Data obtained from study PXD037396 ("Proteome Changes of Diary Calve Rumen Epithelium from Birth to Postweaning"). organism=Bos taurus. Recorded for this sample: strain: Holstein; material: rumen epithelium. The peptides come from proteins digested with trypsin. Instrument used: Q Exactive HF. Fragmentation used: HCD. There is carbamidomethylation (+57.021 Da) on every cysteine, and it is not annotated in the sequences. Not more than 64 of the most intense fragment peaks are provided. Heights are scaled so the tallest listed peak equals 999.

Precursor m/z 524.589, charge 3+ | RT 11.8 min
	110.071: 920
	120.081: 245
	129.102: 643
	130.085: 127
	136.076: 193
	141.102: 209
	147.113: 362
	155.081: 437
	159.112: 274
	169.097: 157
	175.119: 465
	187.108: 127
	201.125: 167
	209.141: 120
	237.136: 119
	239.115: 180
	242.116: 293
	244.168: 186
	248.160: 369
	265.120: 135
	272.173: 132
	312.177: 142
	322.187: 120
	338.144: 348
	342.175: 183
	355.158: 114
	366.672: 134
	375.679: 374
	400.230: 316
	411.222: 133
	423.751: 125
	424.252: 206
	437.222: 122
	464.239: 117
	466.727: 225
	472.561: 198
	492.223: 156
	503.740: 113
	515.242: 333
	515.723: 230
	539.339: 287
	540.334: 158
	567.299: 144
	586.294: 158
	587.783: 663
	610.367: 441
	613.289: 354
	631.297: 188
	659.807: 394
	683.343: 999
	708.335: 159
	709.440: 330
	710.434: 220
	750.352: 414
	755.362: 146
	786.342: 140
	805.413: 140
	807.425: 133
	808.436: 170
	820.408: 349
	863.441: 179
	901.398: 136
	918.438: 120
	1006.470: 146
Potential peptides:
* GVPGSPAGEHPADGAPR [99%]
Chemical formula: C66H102N22O23 | Matched intensity: 41% | Cleavages seen: 11 of 16 | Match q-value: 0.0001 | Protein match: Crystallin beta-gamma domain containing 1 (CRYBG1, A0A3Q1MCW7) | Location: 293-309 | Measured neutral mass: 1570.745 Da | Order not fixed by the main ion series: G1-V2, P6-A7, G8-E9, A12-D13, G14-A15
What each peak is: 175.119 is y1; 272.173 is y2; 400.230 is y4; 586.294 is y6; 683.343 is y7; 342.175 is y7(2+); 820.408 is y8; 1006.470 is y10; 503.740 is y10(2+); 587.783 is y12(2+); 631.297 is y13(2+); 659.807 is y14(2+); 708.335 is y15(2+); 472.561 is y15(3+); 129.102 is a2; 242.116 is int. PGS; 355.158 is int. PAGE; 492.223 is int. PAGEH; 110.071 is imm(H)